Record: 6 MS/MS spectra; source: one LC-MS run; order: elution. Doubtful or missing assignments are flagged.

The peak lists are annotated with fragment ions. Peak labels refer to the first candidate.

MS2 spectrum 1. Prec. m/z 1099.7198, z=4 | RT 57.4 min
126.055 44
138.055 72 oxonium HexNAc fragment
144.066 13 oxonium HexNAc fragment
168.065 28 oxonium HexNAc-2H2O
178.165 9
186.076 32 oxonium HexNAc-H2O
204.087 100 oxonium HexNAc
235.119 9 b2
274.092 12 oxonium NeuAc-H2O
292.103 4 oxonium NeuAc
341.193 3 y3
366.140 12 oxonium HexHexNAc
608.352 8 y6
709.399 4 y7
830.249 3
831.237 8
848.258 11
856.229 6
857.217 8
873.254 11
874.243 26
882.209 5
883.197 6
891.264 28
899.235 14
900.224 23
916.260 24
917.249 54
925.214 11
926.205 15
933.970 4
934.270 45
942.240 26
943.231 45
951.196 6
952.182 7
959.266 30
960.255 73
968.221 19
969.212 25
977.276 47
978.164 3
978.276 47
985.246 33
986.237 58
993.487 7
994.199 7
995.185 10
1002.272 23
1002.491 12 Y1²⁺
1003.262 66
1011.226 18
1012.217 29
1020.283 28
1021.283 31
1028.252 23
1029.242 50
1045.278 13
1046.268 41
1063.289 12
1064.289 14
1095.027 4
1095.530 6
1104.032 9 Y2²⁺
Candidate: HPSDN(+2594.94)NTNLVTPAVGHK
Confidence: 90%

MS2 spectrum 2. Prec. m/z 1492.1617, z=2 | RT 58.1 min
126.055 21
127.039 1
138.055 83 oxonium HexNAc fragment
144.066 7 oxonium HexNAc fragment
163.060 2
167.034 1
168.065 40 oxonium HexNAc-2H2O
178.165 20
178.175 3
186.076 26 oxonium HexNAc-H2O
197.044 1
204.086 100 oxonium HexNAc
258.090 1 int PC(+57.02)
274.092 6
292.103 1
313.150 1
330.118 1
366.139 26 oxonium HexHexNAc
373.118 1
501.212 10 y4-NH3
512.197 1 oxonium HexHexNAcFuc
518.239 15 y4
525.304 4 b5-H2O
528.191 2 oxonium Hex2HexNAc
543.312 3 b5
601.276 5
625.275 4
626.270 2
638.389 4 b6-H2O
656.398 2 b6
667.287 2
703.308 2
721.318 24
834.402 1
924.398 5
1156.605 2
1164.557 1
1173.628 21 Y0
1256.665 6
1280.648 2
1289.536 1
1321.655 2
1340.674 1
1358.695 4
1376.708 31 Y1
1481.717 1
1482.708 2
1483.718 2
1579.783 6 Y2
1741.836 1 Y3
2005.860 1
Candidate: LVTQTIPC(+57.02)NK with an N-glycan of about 1810 Da, composition not settled
Confidence: 90%

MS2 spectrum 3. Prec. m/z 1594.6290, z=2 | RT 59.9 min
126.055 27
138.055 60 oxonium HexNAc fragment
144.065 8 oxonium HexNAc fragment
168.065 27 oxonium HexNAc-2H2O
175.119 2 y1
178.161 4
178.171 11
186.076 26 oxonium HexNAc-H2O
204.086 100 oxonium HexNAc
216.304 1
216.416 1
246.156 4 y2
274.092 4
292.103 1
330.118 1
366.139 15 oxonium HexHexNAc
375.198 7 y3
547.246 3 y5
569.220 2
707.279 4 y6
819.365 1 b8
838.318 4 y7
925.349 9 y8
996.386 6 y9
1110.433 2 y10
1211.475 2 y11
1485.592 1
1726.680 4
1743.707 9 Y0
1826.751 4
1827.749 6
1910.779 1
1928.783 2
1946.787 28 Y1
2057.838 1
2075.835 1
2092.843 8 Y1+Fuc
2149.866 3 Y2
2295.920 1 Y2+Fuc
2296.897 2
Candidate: LTSC(+57.02)ATNASMC(+57.02)GDEAR with an N-glycan of about 1445 Da, composition not settled
Confidence: 90%

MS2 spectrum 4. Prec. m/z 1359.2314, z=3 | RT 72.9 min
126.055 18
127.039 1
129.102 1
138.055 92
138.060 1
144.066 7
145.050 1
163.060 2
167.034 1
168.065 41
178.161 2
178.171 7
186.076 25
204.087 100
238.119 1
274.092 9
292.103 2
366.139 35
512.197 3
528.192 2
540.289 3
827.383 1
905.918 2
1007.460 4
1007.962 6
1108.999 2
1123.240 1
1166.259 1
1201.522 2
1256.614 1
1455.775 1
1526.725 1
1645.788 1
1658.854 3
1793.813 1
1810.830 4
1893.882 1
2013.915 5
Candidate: unknown

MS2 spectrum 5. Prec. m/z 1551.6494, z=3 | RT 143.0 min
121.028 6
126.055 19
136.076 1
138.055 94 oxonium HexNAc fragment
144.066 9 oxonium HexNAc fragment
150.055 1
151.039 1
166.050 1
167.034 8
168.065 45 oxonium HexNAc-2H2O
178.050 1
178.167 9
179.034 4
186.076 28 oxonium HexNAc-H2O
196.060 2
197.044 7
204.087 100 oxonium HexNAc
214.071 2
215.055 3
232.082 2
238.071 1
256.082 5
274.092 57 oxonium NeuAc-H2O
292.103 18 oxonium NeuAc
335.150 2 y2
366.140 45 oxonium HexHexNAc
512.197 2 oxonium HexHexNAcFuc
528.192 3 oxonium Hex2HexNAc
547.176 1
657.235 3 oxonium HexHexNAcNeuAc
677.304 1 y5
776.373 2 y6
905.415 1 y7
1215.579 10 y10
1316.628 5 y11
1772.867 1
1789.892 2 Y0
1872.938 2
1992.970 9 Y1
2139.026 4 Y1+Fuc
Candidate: FLNVTPNVEVNVEC(+57.02)R, glycosylated (about 2862 Da of glycan, composition uncertain), taking the precursor as the M+1 isotope peak
Confidence: 90%

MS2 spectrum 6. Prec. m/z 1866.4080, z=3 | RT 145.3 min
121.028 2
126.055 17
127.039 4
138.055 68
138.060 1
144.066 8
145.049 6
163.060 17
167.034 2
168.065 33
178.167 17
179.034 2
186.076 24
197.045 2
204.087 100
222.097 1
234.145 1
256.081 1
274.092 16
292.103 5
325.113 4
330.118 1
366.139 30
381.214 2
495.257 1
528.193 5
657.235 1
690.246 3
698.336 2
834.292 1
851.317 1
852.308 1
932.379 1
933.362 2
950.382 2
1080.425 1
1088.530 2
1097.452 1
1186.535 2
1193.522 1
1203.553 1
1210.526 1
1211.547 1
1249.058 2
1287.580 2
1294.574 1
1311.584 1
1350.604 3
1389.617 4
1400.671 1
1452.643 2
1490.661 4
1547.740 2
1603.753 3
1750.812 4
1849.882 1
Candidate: none found

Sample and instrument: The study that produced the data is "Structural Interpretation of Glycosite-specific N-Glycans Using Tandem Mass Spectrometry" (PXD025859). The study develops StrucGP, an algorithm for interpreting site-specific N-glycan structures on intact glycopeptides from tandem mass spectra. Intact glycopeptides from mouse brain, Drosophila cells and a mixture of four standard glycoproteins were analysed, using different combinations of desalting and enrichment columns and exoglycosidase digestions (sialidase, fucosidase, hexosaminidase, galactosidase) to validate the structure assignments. Protease for the digest: trypsin. MS/MS on Orbitrap Fusion Lumos, fragmentation by HCD.